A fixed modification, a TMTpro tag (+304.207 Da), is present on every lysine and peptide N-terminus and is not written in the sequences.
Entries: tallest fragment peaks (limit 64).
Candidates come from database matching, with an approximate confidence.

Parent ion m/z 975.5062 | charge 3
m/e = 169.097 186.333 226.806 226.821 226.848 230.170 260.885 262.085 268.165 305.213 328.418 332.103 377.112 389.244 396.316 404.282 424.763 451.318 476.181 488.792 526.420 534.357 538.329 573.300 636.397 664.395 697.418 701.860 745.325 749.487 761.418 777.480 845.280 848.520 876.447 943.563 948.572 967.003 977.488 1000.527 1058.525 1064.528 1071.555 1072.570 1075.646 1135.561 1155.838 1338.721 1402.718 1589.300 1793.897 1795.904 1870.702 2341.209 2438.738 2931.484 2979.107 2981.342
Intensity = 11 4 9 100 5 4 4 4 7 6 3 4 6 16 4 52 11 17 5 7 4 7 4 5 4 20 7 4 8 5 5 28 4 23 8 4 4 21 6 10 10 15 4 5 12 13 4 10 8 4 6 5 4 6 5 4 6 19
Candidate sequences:
* VPYIAQVM[Oxidation]NDAPAVASTDYM[Oxidation]K (prob. 99%)
Mods: oxidation on M8 and oxidation on M20
Chemical formula: C117[13C]14H208N26[15N]4O40S2
Intensity explained: 48%
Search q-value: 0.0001
Residues whose order the peaks leave open: P2-Y3, Q6-V7, M8-A11, P12-V14, Y19-M20
Annotated peaks: 268.165 internal PAV, 305.213 tag ion, 377.112 internal M[Oxidation]ND, 404.282 b1, 451.318 y1, 476.181 internal VM[Oxidation]ND, 534.357 y2-CH4SO, 573.300 internal PYIAQ, 636.397 a3, 664.395 b3, 697.418 y3-CH4SO, 701.860 y10^2, 749.487 a4, 761.418 y3, 777.480 b4, 848.520 b5, 876.447 y4, 977.488 y5, 1000.527 y6-CH4SO, 1064.528 y6, 1071.555 y7-CH4SO, 1075.646 b7, 1135.561 y7, 1338.721 y10-CH4SO, 1402.718 y10

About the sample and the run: Proteolysis was carried out with trypsin. Measured on Orbitrap Fusion Lumos.